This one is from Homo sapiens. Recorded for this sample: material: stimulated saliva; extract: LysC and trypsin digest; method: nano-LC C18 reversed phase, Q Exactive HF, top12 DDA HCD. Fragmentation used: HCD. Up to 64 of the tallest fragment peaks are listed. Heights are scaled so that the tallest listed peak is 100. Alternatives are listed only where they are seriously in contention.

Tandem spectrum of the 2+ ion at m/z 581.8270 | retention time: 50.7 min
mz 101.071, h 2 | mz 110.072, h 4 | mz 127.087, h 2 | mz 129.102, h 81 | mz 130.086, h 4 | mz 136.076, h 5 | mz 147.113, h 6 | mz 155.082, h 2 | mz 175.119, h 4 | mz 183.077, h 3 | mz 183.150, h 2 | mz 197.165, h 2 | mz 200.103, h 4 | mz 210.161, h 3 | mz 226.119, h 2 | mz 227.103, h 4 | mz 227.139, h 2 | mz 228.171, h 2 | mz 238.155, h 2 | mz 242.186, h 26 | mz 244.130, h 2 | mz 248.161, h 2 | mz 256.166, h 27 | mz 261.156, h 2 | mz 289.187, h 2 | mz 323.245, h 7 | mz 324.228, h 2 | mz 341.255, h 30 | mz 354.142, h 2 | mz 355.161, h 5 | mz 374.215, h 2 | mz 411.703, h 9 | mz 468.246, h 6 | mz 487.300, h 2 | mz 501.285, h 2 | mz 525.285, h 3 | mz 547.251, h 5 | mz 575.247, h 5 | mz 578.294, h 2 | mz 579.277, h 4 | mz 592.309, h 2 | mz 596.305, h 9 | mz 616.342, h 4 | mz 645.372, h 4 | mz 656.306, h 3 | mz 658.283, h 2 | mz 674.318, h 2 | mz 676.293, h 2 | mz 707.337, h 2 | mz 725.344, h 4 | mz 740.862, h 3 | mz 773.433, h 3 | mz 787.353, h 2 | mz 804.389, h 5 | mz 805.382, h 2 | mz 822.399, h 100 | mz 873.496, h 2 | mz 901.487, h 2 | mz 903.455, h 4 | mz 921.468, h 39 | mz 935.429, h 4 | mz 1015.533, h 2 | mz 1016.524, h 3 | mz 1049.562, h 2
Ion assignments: 101.071 immonium Q | 129.102 y1-H2O | 130.086 y1-NH3 | 136.076 immonium Y | 147.113 y1 | 227.103 int PE | 228.171 int KV | 242.186 b2 | 248.161 y2 | 323.245 b3-H2O | 324.228 b3-NH3 | 341.255 b3 | 355.161 int PEQ | 411.703 y7²⁺ | 468.246 y4 | 525.285 y9²⁺ | 575.247 int PEQGY | 578.294 y5-H2O | 579.277 y5-NH3 | 596.305 y5 | 676.293 int PEQGYT | 707.337 y6-H2O | 725.344 y6 | 804.389 y7-H2O | 822.399 y7 | 903.455 y8-H2O | 921.468 y8 | 1049.562 y9
Possible sequences:
  IKVPEQGYTK (prob. 0.99)
Mods: none | Molecular formula: C53H87N13O16 | Monoisotopic mass: 1161.6394 Da | Source protein: Small proline-rich protein 3 (SPRR3, Q9UBC9) | Residues: 131-140